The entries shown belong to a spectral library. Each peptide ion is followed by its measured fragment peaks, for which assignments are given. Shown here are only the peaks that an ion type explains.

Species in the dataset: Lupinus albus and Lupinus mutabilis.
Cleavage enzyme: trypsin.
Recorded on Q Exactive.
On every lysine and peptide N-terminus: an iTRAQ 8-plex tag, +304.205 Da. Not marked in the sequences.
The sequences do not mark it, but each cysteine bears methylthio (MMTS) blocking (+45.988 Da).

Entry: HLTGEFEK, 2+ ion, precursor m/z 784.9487
- 305.213 = 100 tag ion
- 421.740 = 14 b5²⁺
- 442.273 = 62 b1
- 451.318 = 86 y1
- 555.357 = 37 b2
- 580.358 = 12 y2
- 776.445 = 67 precursor-NH3²⁺
- 842.464 = 26 b5
- 989.543 = 13 b6
- 1014.543 = 29 y6
- 1118.585 = 36 b7
- 1127.623 = 27 y7
Confidence in the match: 99%